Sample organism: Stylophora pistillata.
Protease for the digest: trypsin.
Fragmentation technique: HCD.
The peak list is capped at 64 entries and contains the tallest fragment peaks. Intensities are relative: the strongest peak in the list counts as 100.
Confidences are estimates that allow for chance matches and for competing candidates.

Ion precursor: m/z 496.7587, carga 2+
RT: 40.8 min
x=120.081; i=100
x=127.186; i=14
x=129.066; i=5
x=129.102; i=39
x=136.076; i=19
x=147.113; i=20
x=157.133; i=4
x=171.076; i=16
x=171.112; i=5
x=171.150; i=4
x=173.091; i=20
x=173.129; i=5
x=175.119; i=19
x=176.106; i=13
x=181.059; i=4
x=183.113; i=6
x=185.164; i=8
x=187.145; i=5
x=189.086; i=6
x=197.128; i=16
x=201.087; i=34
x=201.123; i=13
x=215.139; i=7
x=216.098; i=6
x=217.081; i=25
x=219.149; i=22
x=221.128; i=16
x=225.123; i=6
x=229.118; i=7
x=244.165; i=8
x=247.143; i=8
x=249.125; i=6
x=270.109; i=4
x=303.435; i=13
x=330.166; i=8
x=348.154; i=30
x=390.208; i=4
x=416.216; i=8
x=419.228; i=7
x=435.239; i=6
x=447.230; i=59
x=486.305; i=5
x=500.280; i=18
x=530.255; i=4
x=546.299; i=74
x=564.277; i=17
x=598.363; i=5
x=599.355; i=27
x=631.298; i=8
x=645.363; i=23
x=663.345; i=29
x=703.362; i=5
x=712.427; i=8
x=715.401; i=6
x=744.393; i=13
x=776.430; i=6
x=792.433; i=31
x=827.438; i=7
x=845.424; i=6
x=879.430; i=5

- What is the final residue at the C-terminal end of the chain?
  Residue: arginine (R).

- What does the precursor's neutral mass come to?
  A neutral mass of 991.503 Da follows from (m/z − 1.00728) × 2.

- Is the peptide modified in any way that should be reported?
  No, none.

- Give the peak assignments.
  y1 +R (175.119); y4 +GAS (390.208); y7 +VVG (645.363); y8 +F (792.433); b2 +AE (201.087); b3 +F (348.154); b4 +V (447.230); b5 +V (546.299); a2 (173.091); a4 (419.228); int. GA (129.066); int. GAS (216.098); int. FV-CO (219.149); int. FV (247.143); imm(F) (120.081)

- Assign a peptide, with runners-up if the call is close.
  AEFVVGGASR (prob. 0.90)

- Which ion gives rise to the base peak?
  The peak at m/z 120.081 is the ion imm(F), which here means the immonium ion of phenylalanine.

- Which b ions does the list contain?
  b2, b3, b4 and b5.

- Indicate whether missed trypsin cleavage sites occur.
  None present.

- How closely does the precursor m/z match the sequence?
  The m/z calculates to 496.7616, so the error is -5.9 ppm.